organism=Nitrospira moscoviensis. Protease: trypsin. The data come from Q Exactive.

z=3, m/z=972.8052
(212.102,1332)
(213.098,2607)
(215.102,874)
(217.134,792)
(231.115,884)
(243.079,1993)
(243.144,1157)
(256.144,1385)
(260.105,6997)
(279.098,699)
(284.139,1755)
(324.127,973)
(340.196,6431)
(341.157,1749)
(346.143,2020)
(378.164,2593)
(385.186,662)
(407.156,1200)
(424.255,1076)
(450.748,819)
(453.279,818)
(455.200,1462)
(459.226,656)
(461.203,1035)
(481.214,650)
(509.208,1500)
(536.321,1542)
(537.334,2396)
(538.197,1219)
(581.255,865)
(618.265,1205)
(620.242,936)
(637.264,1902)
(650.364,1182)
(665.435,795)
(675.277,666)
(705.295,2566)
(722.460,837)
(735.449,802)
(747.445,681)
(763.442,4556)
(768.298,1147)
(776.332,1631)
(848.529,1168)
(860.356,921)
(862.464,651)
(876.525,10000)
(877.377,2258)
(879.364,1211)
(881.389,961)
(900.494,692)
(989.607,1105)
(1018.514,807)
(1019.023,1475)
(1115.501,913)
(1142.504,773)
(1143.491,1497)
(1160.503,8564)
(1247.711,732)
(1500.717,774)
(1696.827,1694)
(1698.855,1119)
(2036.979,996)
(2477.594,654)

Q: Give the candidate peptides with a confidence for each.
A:
* MQYDVMIPGGKPVGGLIPWTASYNQGH (99%)

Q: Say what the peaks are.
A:
mz,ion
213.098,y2
341.157,y3
455.200,y4
618.265,y5
705.295,y6
776.332,y7
877.377,y8
1160.503,y10
1500.717,y14
1696.827,y16
1018.514,y20++
260.105,b2
538.197,b4
637.264,b5
768.298,b6
881.389,b7
324.127,y3-NH3
860.356,y8-NH3
1142.504,y10-H2O
1143.491,y10-NH3
243.079,b2-NH3
620.242,b5-NH3
212.102,int(PGG)
215.102,int(DV)
231.115,int(VM)
243.144,int(GGK)
256.144,int(PW-CO)
279.098,int(YD)
284.139,int(PW)
340.196,int(PGGK)
346.143,int(DVM)
378.164,int(YDV)
385.186,int(PWT)
407.156,int(QYD)
424.255,int(PVGGL)
459.226,int(DVMI)
509.208,int(YDVM)
536.321,int(PGGKPV)
1019.023,y20++ 13C

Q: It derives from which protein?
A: Uncharacterized protein (NITMOv2_4475, A0A0K2GIZ3), residues 192 to 218.

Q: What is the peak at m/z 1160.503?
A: m/z 1160.503 is y10: the last 10 residues (PWTASYNQGH), charge 1+.

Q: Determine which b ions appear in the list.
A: b2, b4, b5, b6 and b7.